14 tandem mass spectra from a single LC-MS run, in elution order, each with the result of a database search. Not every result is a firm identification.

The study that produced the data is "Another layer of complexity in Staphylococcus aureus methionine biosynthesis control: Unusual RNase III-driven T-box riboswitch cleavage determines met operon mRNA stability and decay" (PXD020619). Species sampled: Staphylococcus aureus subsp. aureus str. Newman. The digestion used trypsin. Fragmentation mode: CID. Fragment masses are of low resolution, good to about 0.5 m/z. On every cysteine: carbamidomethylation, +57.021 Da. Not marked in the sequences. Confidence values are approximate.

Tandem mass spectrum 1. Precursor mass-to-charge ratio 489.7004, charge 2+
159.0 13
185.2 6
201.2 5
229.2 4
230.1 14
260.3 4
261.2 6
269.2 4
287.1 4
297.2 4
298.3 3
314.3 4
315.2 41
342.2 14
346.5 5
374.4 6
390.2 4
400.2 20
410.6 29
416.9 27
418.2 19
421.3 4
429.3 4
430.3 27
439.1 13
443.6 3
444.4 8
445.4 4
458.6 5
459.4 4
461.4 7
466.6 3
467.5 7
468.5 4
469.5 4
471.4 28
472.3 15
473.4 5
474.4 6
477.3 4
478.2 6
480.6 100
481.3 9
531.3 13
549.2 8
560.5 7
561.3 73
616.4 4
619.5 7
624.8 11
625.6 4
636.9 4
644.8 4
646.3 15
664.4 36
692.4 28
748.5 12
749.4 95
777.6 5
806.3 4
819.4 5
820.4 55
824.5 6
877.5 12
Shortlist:
1) TGAGMMDCK(+8.01)	99%
Protein match: Elongation factor Ts (tsf, A6QGF7) | Species: Staphylococcus aureus | Measured neutral mass: 977.386 Da
Peaks accounted for:
m/z 480.6: parent-H2O++
m/z 749.4: y6
m/z 561.3: y4
m/z 820.4: y7
m/z 315.2: y2
m/z 664.4: b7
m/z 692.4: y5
m/z 430.3: y3
m/z 400.2: b5-H2O
m/z 418.2: b5
m/z 646.3: b7-H2O
m/z 230.1: b3
m/z 159.0: b2
m/z 531.3: b6-H2O
m/z 877.5: y8
m/z 549.2: b6
m/z 824.5: b8
m/z 269.2: b4-H2O
m/z 806.3: b8-H2O

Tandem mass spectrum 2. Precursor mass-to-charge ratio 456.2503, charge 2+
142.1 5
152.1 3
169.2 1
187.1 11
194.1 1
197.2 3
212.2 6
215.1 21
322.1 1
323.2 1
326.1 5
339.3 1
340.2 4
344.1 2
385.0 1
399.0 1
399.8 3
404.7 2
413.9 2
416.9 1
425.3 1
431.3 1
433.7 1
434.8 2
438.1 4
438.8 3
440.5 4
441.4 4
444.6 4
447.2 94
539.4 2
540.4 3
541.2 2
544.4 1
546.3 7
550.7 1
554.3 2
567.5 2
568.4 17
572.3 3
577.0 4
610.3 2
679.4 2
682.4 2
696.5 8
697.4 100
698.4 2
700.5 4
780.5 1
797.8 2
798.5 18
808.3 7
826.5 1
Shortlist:
1) LTEDIQGK(+8.01)	99%
Protein match: UPF0478 protein SAV1739 (SAV1739, Q99TC5) | Species: Staphylococcus aureus | Measured neutral mass: 910.486 Da
Peaks accounted for:
m/z 697.4: y6
m/z 447.2: parent-H2O++
m/z 215.1: b2
m/z 798.5: y7
m/z 568.4: y5
m/z 187.1: a2
m/z 212.2: y2
m/z 326.1: b3-H2O
m/z 340.2: y3
m/z 700.5: b6
m/z 399.8: y7++
m/z 197.2: b2-H2O
m/z 572.3: b5
m/z 679.4: y6-H2O
m/z 554.3: b5-H2O
m/z 698.4: y6 iso1

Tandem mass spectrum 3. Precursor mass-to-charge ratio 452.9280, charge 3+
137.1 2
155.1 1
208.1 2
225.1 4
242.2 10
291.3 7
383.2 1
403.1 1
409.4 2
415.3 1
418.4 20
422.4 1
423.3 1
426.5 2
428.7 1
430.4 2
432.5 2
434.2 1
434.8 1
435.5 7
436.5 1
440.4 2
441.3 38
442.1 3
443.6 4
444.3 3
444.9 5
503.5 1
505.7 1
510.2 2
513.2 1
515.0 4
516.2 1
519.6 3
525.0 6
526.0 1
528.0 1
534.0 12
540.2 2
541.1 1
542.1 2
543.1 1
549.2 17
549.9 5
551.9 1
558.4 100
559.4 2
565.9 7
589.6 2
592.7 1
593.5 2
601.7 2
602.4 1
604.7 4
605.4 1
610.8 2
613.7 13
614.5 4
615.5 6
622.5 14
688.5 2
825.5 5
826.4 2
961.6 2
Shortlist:
1) LQSELDR(+10.01)VDK(+8.01)K(+8.01)	99%
Protein match: Valine--tRNA ligase (valS, A6QHJ8) | Species: Staphylococcus aureus | Measured neutral mass: 1355.762 Da
Peaks accounted for:
m/z 558.4: y9++
m/z 441.3: b4-NH3 or y7-H2O++
m/z 549.2: y9-H2O++
m/z 622.5: y10++
m/z 613.7: y10-H2O++ or y10-NH3++
m/z 534.0: b9++
m/z 242.2: b2
m/z 291.3: y2
m/z 225.1: b2-NH3
m/z 515.0: y8++
m/z 601.7: b10++

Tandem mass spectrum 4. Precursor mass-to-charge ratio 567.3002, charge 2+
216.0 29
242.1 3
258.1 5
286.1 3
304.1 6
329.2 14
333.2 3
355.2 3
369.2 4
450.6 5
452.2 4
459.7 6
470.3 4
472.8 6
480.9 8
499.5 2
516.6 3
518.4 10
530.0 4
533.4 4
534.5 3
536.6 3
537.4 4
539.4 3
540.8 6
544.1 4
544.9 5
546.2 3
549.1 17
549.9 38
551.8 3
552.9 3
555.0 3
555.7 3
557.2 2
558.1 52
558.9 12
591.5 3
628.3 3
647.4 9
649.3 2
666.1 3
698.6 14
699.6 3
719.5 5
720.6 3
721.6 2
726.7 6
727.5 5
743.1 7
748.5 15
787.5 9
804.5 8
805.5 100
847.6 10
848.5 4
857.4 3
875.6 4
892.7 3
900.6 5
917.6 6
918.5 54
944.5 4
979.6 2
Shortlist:
1) TNIGTEYLSK(+8.01)	99%
Protein match: tRNA uridine 5-carboxymethylaminomethyl modification enzyme MnmG (mnmG, A6QKK1) | Species: Staphylococcus aureus | Measured neutral mass: 1132.586 Da
Peaks accounted for:
m/z 805.5: y7
m/z 918.5: y8
m/z 558.1: parent-H2O++
m/z 216.0: b2
m/z 748.5: y6
m/z 329.2: b3
m/z 518.4: y4
m/z 647.4: y5
m/z 787.5: y7-H2O
m/z 900.6: y8-H2O
m/z 369.2: b4-NH3
m/z 470.3: b5-NH3
m/z 355.2: y3
m/z 242.1: y2
m/z 979.6: b9

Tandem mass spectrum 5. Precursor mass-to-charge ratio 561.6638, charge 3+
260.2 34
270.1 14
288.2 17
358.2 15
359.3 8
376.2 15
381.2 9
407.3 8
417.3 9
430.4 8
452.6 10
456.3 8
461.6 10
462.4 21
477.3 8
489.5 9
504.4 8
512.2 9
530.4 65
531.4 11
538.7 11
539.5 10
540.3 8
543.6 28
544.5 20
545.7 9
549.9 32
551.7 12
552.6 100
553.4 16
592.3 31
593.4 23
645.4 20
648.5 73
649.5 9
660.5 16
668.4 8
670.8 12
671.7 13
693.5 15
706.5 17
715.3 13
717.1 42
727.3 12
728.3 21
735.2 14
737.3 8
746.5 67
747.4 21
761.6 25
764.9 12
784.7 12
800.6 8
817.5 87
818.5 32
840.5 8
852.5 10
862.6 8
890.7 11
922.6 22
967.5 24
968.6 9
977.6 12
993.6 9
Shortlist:
1) NK(+8.01)LTQLSEISVAHVK(+8.01)	99%
Protein match: 5'-methylthioadenosine/S-adenosylhomocysteine nucleosidase (mtnN, A6QHE1) | Species: Staphylococcus aureus | Measured neutral mass: 1681.970 Da
Peaks accounted for:
m/z 648.5: y6
m/z 717.1: y13++
m/z 761.6: y7
m/z 922.6: b8
m/z 462.4: y4
m/z 706.5: b6 or b13-H2O++
m/z 660.5: y12++
m/z 977.6: y9
m/z 764.9: b14++
m/z 890.7: y8
m/z 649.5: y6 iso1
m/z 489.5: y9++
m/z 407.3: y11+++
m/z 477.3: b13+++

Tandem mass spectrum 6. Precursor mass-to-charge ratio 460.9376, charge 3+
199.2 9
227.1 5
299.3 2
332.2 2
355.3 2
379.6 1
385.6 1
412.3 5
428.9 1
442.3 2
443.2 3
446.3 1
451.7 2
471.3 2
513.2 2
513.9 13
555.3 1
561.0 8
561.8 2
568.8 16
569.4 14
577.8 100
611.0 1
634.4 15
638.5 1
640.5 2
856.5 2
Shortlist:
1) IIQSYK(+8.01)DIINR(+10.01)	99%
Protein match: Capsular polysaccharide synthesis enzyme CapG (capG, A0A0H3K5M7) | Species: Staphylococcus aureus | Measured neutral mass: 1379.791 Da
Peaks accounted for:
m/z 577.8: y9++
m/z 568.8: y9-H2O++
m/z 634.4: y10++
m/z 513.9: y8++
m/z 199.2: a2
m/z 412.3: y3
m/z 227.1: b2
m/z 442.3: b4
m/z 856.5: b7
m/z 640.5: y5
m/z 355.3: b3

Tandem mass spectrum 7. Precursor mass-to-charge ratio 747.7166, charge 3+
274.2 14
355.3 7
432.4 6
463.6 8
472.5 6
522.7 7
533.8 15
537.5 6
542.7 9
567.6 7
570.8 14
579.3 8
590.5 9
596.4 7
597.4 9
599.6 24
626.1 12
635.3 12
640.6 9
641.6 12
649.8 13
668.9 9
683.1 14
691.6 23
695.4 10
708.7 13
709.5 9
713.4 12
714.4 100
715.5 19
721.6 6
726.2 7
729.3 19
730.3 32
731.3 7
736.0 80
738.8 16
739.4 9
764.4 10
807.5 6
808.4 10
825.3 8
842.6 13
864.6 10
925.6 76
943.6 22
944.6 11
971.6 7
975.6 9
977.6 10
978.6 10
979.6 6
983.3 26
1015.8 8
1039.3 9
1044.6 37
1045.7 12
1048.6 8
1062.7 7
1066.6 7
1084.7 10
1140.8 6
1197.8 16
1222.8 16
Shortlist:
1) IYSNK(+8.01)NNELITTQPADFEK(+8.01)	90%
Protein match: Lipoteichoic acid synthase (ltaS, Q99VQ4) | Species: Staphylococcus aureus | Measured neutral mass: 2240.128 Da
Peaks accounted for:
m/z 714.4: y6
m/z 925.6: y8-H2O
m/z 1044.6: y9
m/z 983.3: y17++
m/z 599.6: b10++
m/z 691.6: b12-H2O++ or y12-H2O++
m/z 943.6: y8
m/z 715.5: y6 iso1
m/z 1197.8: b10
m/z 842.6: y7 or b7
m/z 1045.7: y9 iso1
m/z 944.6: y8 iso1
m/z 764.4: b13++
m/z 1084.7: b9
m/z 590.5: b10-H2O++
m/z 597.4: b5-NH3
m/z 579.3: y10++
m/z 522.7: y9++
m/z 971.6: b8
m/z 596.4: b5-H2O
m/z 1066.6: b9-H2O
m/z 472.5: y8++

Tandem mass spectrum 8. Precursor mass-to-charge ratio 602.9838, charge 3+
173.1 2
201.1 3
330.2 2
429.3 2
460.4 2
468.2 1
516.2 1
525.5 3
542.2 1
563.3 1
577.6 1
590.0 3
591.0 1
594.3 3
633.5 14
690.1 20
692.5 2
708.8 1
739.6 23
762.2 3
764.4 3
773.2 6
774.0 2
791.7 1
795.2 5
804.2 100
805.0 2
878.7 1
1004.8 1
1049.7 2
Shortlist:
1) SIEVISEAHDYPITPK(+8.01)	90%
Protein match: Asparagine--tRNA ligase (asnS, A6QH05) | Species: Staphylococcus aureus | Measured neutral mass: 1805.930 Da
Peaks accounted for:
m/z 804.2: y14++
m/z 739.6: y13++
m/z 690.1: y12++
m/z 633.5: y11++
m/z 590.0: y10++
m/z 201.1: b2
m/z 525.5: y9++
m/z 429.3: b4
m/z 330.2: b3
m/z 173.1: a2

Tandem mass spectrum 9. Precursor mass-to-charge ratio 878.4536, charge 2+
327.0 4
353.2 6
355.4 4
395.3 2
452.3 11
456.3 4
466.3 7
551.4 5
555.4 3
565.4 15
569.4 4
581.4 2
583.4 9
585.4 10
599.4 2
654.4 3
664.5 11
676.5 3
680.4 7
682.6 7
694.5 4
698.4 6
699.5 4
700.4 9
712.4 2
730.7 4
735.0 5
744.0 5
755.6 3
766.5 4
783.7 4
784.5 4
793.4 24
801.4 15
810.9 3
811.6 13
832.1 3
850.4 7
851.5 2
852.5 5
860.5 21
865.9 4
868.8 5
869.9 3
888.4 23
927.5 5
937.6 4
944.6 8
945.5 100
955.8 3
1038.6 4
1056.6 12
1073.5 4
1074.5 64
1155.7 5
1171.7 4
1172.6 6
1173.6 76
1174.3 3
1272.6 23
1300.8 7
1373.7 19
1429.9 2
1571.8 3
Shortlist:
1) IGVLTVVEGSTDEEAAR(+10.01)	99%
Protein match: Elongation factor Ts (tsf, A6QGF7) | Species: Staphylococcus aureus | Measured neutral mass: 1754.893 Da
Peaks accounted for:
m/z 945.5: y9
m/z 1173.6: y11
m/z 1074.5: y10
m/z 793.4: y15++
m/z 1272.6: y12
m/z 888.4: y8
m/z 1373.7: y13
m/z 565.4: b6-H2O
m/z 801.4: y7
m/z 811.6: b8
m/z 1056.6: b11
m/z 664.5: b7-H2O
m/z 585.4: y5
m/z 583.4: b6
m/z 700.4: y6
m/z 466.3: b5-H2O
m/z 682.6: b7
m/z 1300.8: b13
m/z 1155.7: y11-H2O
m/z 744.0: y14++
m/z 355.4: a4
m/z 1038.6: b11-H2O
m/z 1171.7: b12
m/z 937.6: b10-H2O
m/z 654.4: a7
m/z 955.8: b10
m/z 555.4: a6
m/z 1571.8: b16
m/z 1429.9: b14

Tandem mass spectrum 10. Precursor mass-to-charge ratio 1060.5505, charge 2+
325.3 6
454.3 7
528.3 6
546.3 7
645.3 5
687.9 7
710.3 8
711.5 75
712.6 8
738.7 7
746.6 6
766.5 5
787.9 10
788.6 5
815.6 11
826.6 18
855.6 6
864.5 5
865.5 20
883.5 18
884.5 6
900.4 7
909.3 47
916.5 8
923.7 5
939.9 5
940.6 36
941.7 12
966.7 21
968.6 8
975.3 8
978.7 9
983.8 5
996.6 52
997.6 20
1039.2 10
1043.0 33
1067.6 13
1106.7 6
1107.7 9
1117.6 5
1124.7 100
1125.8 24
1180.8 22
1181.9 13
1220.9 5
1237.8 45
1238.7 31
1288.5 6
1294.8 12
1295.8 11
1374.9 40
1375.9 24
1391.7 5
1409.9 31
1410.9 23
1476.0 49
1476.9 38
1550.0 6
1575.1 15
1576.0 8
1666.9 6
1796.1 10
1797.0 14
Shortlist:
1) STDLEVTHLALNDGTVEGLK(+8.01)	99%
Protein match: Carbamoyl phosphate synthase small chain (carA, P63729) | Species: Staphylococcus aureus | Measured neutral mass: 2119.086 Da
Peaks accounted for:
m/z 1124.7: y11
m/z 711.5: y7
m/z 996.6: b9
m/z 1476.0: y14
m/z 909.3: y17++
m/z 1237.8: y12
m/z 1374.9: y13
m/z 1476.9: y14 iso1
m/z 940.6: y9
m/z 1238.7: y12 iso1
m/z 1409.9: b13
m/z 1375.9: y13 iso1
m/z 1125.8: y11 iso1
m/z 1410.9: b13 iso1
m/z 1180.8: b11
m/z 966.7: y18++
m/z 865.5: b8-H2O
m/z 997.6: b9 iso1
m/z 826.6: y8
m/z 883.5: b8
m/z 1575.1: y15
m/z 1181.9: b11 iso1
m/z 1067.6: b10
m/z 941.7: y9 iso1
m/z 1294.8: b12
m/z 1295.8: b12 iso1
m/z 1796.1: b17
m/z 978.7: b9-H2O
m/z 1107.7: y11-NH3
m/z 712.6: y7 iso1
m/z 968.6: a9
m/z 1576.0: y15 iso1
m/z 687.9: y13++
m/z 738.7: y14++
m/z 454.3: y4
m/z 546.3: b5
m/z 528.3: b5-H2O
m/z 1666.9: b16
m/z 884.5: b8 iso1
m/z 1550.0: b15-H2O
m/z 1106.7: y11-H2O
m/z 325.3: y3
m/z 746.6: b7
m/z 855.6: a8
m/z 923.7: y9-NH3
m/z 983.8: b19++
m/z 645.3: b6
m/z 1220.9: y12-NH3
m/z 1391.7: b13-H2O

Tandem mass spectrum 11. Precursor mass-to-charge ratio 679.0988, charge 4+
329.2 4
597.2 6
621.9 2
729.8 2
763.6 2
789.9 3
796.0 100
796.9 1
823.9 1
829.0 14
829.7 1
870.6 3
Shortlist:
1) NDVPTFAICHGPQILIDTDDLK(+8.01)GR(+10.01)	60%
Measured neutral mass: 2712.366 Da
Peaks accounted for:
m/z 796.0: y21+++
m/z 829.0: y22+++
m/z 329.2: b3
m/z 789.9: y21-H2O+++

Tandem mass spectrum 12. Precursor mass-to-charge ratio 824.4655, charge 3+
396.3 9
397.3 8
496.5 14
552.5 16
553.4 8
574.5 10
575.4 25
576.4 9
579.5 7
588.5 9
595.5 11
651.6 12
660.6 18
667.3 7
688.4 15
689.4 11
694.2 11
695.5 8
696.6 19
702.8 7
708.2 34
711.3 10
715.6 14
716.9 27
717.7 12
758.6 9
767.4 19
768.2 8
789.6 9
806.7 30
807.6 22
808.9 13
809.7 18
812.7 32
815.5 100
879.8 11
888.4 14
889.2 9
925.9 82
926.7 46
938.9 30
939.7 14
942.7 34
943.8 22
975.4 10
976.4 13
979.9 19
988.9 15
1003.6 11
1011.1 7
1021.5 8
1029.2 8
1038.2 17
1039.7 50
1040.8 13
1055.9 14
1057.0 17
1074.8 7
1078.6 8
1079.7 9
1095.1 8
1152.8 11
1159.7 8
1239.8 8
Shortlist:
1) LDGGAQR(+10.01)VPVATGSLTELTVVLEK(+8.01)	99%
Measured neutral mass: 2470.375 Da
Peaks accounted for:
m/z 1039.7: y9
m/z 938.9: y8
m/z 979.9: b20-H2O++
m/z 696.6: y6
m/z 809.7: y7
m/z 660.6: b14++
m/z 1038.2: b21++
m/z 988.9: b20++
m/z 939.7: y8 iso1
m/z 496.5: y4
m/z 1040.8: y9 iso1
m/z 651.6: b14-H2O++
m/z 595.5: y5
m/z 1003.6: b10
m/z 879.8: b18-H2O++
m/z 1152.8: y10
m/z 588.5: b12++
m/z 396.3: b5-H2O
m/z 789.6: b8-H2O
m/z 758.6: b16-H2O++
m/z 1239.8: y11
m/z 1029.2: b21-H2O++
m/z 1074.8: b11
m/z 579.5: b12-H2O++

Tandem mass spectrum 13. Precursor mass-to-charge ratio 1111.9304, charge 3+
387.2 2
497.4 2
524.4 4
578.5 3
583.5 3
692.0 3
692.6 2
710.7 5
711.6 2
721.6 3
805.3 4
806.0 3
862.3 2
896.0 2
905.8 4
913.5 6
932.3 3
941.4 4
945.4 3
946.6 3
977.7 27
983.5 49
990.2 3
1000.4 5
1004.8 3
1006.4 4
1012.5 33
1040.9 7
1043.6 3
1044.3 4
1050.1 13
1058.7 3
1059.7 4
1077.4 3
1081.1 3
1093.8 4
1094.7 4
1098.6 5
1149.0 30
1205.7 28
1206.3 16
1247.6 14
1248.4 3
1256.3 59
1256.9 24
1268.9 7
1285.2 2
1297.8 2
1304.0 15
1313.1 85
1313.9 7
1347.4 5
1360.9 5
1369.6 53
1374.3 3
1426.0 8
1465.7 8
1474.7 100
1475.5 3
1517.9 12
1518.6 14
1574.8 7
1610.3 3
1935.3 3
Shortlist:
1) SVISPIIITNTDQAASINIYDENAVIK(+8.01)GETK(+8.01)	99%
Measured neutral mass: 3332.769 Da
Peaks accounted for:
m/z 1474.7: y27++
m/z 1313.1: y24++ or b25-H2O++
m/z 1256.3: y23++
m/z 1369.6: y25++
m/z 983.5: y27+++
m/z 1012.5: y28+++
m/z 1149.0: y21++
m/z 1205.7: y22++
m/z 1304.0: y24-H2O++
m/z 1247.6: y23-NH3++ or y23-H2O++
m/z 1050.1: y29+++
m/z 1517.9: y28++
m/z 1426.0: y26++
m/z 1040.9: y19++
m/z 905.8: y16++
m/z 578.5: y5
m/z 387.2: b4

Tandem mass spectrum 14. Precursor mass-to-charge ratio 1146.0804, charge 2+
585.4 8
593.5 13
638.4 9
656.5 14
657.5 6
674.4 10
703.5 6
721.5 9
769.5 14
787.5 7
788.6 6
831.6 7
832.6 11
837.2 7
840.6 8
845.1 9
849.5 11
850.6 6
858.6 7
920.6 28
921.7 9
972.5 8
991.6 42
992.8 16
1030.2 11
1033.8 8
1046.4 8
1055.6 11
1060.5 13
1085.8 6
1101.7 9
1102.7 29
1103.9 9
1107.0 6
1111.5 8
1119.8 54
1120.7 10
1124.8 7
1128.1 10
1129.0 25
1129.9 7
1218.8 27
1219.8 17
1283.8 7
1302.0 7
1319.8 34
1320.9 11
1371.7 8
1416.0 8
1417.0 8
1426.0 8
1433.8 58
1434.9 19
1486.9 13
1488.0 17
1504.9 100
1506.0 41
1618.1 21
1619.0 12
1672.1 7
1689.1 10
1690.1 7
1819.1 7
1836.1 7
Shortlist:
1) MTGLAEAIANTVQAAQQHDSVK(+8.01)	99%
Protein match: Phenol-soluble modulin beta 2 (NWMN_2620, A0A0H3KSC6) | Species: Staphylococcus aureus | Measured neutral mass: 2290.146 Da
Peaks accounted for:
m/z 1504.9: y14
m/z 1433.8: y13
m/z 1119.8: y10
m/z 991.6: y9
m/z 1506.0: y14 iso1
m/z 1319.8: y12
m/z 1102.7: y10-NH3
m/z 920.6: y8
m/z 1218.8: y11
m/z 1618.1: y15
m/z 1434.9: y13 iso1
m/z 1219.8: y11 iso1
m/z 769.5: b8-H2O
m/z 656.5: b7-H2O
m/z 593.5: y5
m/z 1486.9: y14-H2O
m/z 1619.0: y15 iso1
m/z 1030.2: y20++
m/z 832.6: y7-NH3
m/z 1320.9: y12 iso1
m/z 1055.6: b11-H2O
m/z 849.5: y7
m/z 674.4: b7
m/z 1689.1: y16
m/z 1120.7: y10 iso1
m/z 1101.7: y10-H2O
m/z 1103.9: y10-NH3 iso1
m/z 721.5: y6
m/z 921.7: y8 iso1
m/z 845.1: y16++
m/z 585.4: b6-H2O
m/z 1371.7: b14
m/z 840.6: b9-H2O
m/z 972.5: b10
m/z 1426.0: b15-NH3
m/z 1836.1: b18
m/z 858.6: b9
m/z 1690.1: y16 iso1
m/z 787.5: b8
m/z 831.6: y7-H2O
m/z 1283.8: b13-NH3
m/z 1819.1: b18-NH3
m/z 1672.1: y16-NH3
m/z 850.6: y7 iso1
m/z 657.5: b7-H2O iso1
m/z 703.5: y6-H2O